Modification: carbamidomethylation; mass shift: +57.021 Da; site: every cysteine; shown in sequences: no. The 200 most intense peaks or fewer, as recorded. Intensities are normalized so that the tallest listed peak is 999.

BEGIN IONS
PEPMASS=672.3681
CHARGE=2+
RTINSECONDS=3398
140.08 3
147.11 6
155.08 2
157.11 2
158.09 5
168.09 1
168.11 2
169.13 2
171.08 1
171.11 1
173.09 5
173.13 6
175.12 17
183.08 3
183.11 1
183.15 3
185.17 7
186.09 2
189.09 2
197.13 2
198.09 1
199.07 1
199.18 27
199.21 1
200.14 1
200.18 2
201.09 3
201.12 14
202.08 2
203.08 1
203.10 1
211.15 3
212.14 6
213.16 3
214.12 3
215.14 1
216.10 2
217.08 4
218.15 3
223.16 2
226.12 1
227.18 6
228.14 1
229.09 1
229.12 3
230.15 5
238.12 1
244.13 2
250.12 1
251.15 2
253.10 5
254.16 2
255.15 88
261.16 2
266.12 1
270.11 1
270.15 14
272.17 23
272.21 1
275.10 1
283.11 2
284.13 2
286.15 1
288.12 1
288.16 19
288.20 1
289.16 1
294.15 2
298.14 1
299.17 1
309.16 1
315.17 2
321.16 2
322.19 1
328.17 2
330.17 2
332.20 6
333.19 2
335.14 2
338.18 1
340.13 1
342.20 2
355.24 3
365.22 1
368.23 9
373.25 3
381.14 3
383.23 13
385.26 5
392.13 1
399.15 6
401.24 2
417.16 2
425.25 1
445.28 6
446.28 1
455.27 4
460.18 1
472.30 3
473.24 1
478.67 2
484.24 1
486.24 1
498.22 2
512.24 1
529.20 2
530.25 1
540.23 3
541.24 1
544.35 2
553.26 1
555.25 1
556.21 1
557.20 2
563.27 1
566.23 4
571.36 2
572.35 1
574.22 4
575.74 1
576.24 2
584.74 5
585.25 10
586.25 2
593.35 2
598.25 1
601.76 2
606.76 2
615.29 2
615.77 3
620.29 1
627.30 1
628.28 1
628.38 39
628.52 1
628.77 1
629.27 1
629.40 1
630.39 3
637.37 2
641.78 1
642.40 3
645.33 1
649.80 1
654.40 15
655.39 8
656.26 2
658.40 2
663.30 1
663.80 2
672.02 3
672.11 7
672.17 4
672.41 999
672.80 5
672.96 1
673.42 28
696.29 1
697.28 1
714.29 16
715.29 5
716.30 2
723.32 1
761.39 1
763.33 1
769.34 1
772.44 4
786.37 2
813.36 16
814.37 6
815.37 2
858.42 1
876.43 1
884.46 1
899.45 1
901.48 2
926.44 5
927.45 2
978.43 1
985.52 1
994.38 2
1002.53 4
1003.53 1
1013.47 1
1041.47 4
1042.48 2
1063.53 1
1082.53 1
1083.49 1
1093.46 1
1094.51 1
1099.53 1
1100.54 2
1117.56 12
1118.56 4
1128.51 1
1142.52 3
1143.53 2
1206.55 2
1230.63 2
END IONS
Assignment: IIDTENNVINAK, probability 0.99
Modified residues: none; Chemical formula: C57H98N16O21; Calculated mass: 1342.7092 Da; Precursor error: +9.2 ppm; Bond coverage: 11 of 11; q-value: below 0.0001; Protein: L-2-hydroxyglutarate dehydrogenase, mitochondrial (A0A8R1WM49); Residues: 223-234; Measured neutral mass: 1342.722 Da; Order taken from the database: none
Assignments:
- 147.11: y1
- 218.15: y2
- 332.20: y3
- 445.28: y4
- 544.35: y5
- 658.40: y6
- 772.44: y7
- 901.48: y8
- 1002.53: y9
- 1117.56: y10
- 1230.63: y11
- 227.18: b2
- 342.20: b3
- 899.45: b8
- 200.14: y2-H2O
- 201.12: y2-NH3
- 315.17: y3-NH3
- 884.46: y8-NH3
- 985.52: y9-NH3
- 1100.54: y10-NH3
- 425.25: b4-H2O
- 199.18: a2
- 200.18: a2 13C
- 446.28: y4 13C
- 1118.56: y10 13C

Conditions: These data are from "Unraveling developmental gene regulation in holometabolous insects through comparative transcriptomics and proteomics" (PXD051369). Source species: Bombyx mori. Experimental condition: material: whole animal; time: egg, freshly laid (white); stage: egg. Digested with trypsin. Instrument: Orbitrap Exploris 480; fragmentation: HCD.